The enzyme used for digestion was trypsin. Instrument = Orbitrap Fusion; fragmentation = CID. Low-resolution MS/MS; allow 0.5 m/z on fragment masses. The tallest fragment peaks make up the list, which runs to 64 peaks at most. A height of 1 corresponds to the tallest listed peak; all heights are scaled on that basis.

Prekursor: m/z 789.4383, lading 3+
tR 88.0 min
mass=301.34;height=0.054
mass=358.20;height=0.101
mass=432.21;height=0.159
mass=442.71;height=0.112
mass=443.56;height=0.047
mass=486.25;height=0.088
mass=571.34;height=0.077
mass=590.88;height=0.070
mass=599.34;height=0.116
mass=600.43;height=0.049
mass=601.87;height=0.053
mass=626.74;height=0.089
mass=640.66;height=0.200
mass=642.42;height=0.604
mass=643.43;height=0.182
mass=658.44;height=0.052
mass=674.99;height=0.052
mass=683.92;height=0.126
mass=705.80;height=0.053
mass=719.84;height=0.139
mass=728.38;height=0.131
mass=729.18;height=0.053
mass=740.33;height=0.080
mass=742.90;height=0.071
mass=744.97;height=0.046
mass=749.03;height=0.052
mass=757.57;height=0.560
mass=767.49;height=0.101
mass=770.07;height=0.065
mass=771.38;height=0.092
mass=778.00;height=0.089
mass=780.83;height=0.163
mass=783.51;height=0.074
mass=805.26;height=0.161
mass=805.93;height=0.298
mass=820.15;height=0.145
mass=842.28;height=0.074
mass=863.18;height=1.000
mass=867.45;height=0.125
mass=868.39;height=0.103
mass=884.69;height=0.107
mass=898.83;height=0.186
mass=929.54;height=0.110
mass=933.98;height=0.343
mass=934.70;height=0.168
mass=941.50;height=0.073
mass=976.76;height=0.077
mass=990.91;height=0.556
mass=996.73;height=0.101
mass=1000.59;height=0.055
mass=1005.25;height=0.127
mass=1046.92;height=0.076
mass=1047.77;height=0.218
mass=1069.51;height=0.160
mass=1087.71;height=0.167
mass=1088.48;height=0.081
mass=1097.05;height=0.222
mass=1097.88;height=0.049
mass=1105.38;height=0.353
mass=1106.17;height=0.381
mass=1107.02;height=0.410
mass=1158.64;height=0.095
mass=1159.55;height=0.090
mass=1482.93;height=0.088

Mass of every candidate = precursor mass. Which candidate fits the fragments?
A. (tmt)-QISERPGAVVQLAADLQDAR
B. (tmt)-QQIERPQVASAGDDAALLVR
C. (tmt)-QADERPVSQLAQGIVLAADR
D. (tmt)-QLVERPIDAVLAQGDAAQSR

Answer: B

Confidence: confident, 99%
Ions assigned:
863.18 → b14++
642.42 → y6
757.57 → y7
990.91 → b17++
933.98 → b16++
1097.05 → b19++
640.66 → b9++
898.83 → b15++
643.43 → y6 isotope
1087.71 → y11
820.15 → y16++
719.84 → b11++
728.38 → b4
1005.25 → y19++
683.92 → b10++
867.45 → b5-NH3
599.34 → b3
442.71 → b5++
929.54 → y9
884.69 → y17++ or b5
358.20 → b1
1158.64 → y12
486.25 → b2
1482.93 → y15
1046.92 → b18++
783.51 → prec-H2O+++
941.50 → y18++
1000.59 → y10
674.99 → b10-H2O++
600.43 → b3 isotope